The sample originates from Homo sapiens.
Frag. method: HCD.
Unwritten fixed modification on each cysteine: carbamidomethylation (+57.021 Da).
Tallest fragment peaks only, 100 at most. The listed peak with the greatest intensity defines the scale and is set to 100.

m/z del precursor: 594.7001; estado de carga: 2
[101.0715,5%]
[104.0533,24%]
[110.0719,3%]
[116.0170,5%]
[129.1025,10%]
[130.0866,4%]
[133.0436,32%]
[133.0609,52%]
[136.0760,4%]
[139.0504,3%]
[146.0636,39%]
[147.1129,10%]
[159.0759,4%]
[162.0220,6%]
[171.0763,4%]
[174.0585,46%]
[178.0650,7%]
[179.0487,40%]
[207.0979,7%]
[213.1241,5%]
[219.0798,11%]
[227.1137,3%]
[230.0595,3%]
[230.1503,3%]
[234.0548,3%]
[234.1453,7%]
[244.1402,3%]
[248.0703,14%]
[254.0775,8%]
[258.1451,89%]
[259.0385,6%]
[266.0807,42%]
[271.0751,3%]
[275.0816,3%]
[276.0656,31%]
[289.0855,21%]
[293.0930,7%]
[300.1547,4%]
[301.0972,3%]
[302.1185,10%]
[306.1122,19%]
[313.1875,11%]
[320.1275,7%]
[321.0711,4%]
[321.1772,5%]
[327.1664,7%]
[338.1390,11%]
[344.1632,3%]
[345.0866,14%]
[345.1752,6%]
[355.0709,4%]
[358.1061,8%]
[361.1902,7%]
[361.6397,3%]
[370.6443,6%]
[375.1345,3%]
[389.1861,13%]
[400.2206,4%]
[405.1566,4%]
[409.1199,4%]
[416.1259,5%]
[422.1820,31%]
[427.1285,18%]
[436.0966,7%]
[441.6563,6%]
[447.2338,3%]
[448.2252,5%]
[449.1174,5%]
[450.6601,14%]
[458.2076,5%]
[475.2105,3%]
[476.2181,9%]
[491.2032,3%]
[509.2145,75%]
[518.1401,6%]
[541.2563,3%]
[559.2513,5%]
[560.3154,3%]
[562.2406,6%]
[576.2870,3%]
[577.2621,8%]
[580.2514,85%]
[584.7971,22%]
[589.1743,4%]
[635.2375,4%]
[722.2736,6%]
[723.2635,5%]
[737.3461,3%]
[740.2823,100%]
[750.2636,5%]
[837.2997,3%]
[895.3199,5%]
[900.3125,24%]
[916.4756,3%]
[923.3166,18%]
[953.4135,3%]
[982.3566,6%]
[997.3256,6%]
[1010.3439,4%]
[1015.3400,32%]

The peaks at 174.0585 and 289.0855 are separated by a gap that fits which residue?
Taking the difference yields 115.0270, in agreement with aspartate (D), residue mass 115.0269.

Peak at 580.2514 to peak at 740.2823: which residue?
The spacing comes out at 160.0309. That corresponds to cysteine (C) with carbamidomethylation, residue mass 160.0306.

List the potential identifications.
1) [Acetyl]-MDCCASRSC (99%)

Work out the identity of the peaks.
M immonium 104.0533; C(cam) immonium 133.0436; a1 146.0636; int(AS) 159.0759; b1 174.0585; y1 179.0487; int(SR) 244.1402; y2-H2O 248.0703; y2 266.0807; b2-H2O 271.0751; int(DC) 276.0656; b2 289.0855; int(CC) 321.0711; y6-H2O++ 361.6397; y6++ 370.6443; y3-NH3 405.1566; y3 422.1820; int(DCC) 436.0966; y7-H2O++ 441.6563; b3 449.1174; y7++ 450.6601; int(CASR) 475.2105; y4-H2O 491.2032; y4 509.2145; y5-H2O 562.2406; y5 580.2514; y6-H2O 722.2736; y6 740.2823; a7 895.3199; y7 900.3125; b7 923.3166; a8 982.3566; y8-H2O 997.3256; b8 1010.3439; y8 1015.3400

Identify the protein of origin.
Keratin-associated protein 3-2 (KRTAP3-2, Q9BYR7), residues 1 to 9.

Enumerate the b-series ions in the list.
b1, b2, b3, b7 and b8.